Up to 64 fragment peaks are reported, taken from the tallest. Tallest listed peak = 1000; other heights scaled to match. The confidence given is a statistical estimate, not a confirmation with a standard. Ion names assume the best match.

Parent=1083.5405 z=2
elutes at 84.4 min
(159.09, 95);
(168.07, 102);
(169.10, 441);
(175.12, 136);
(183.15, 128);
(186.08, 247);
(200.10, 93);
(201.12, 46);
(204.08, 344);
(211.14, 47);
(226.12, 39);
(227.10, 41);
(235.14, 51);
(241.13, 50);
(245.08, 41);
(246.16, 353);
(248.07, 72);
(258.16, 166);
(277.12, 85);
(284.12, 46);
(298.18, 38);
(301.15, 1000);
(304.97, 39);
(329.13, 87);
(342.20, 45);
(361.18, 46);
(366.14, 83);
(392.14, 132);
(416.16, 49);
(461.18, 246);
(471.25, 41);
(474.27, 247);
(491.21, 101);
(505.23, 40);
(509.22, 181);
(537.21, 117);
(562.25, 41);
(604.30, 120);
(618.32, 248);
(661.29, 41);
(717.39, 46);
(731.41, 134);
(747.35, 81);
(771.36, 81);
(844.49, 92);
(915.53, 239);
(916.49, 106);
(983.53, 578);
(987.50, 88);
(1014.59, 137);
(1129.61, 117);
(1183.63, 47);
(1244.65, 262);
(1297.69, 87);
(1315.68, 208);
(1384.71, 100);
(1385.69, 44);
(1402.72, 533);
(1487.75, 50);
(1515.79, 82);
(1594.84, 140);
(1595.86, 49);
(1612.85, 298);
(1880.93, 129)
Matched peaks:
ion	m/z
y1 +R	175.12
y2 +A	246.16
y3 +D	361.18
y6 +SAV	618.32
y7 +L	731.41
y8 +L	844.49
y9 +A	915.53
y10 +V	1014.59
y11 +D	1129.61
y12 +D	1244.65
y13 +A	1315.68
y14 +S	1402.72
y15 +I	1515.79
y16 +P	1612.85
y19 +D(-18.01)GN	1880.93
y13-H2O	1297.69
y14-H2O	1384.71
y14-NH3	1385.69
y16-H2O	1594.84
b5-NH3	537.21
b7-NH3	747.35
a2	258.16
int PI-CO	183.15
int IS	201.12
int PI	211.14
int PIS	298.18
int D(-18.01)GNP	366.14
imm(W)	159.09
Match: WVD(-18.01)GNPISADDVALLSAVDAR
Conf.: 0.85
PTMs: dehydration on D3
Calculated monoisotopic mass: 2165.0753 Da
Explained intensity: 45%
Bond coverage: 15 of 20
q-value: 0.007
Protein: C-type lectin domain-containing protein (DPMN_120868, A0A9D4GPR0)
Location: 166-186
Taxon: Dreissena polymorpha

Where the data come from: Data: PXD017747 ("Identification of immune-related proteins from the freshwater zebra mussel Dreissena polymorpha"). Species sampled: Dreissena polymorpha. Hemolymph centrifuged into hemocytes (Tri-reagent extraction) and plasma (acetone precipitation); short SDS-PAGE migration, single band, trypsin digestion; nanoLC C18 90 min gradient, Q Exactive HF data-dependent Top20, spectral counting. Enzymatic digestion was performed using trypsin. Recorded on Q Exactive HF.